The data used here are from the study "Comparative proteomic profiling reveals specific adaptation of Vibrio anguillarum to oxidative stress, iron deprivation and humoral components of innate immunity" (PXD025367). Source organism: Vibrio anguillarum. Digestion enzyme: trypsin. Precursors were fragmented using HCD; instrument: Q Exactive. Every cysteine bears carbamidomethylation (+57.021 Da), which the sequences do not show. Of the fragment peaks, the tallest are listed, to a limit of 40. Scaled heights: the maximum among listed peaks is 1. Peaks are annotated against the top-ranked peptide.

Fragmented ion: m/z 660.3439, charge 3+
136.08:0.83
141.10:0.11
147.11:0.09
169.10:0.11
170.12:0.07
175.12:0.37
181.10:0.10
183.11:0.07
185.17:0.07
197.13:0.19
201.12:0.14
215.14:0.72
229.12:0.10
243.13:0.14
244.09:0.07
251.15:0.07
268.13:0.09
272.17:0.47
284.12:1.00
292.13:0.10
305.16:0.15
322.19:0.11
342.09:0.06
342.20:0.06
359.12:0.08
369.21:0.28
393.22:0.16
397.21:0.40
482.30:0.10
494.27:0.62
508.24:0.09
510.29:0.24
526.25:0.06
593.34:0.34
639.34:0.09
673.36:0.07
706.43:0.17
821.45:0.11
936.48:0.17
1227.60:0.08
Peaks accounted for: 175.12 = y1 +R | 322.19 = y2 +F | 393.22 = y3 +A | 494.27 = y4 +T | 593.34 = y5 +V | 706.43 = y6 +L | 821.45 = y7 +D | 936.48 = y8 +D | 1227.60 = y10 +YQ | 243.13 = b2 +EI | 526.25 = b5 +PAD | 639.34 = b6 +I | 305.16 = y2-NH3 | 508.24 = b5-H2O | 215.14 = a2 | 141.10 = int. PA-CO | 169.10 = int. PA | 183.11 = int. VT-H2O | 201.12 = int. VT | 229.12 = int. DI | 244.09 = int. QD | 284.12 = int. PAD | 292.13 = int. YQ | 342.20 = int. DIL | 359.12 = int. QDD | 397.21 = int. IPAD | 510.29 = int. PADIL | 673.36 = int. PADILY | 136.08 = imm. Y
Likeliest peptide: EIPADILYQDDLVTAFR
Chance of being right: 99%
Competing matches: none
PTMs: none
Calculated mass: 1978.0048 Da
Share of listed intensity explained: 81%
Cleavages seen: 12 of 16
Precursor neutral mass: 1978.010 Da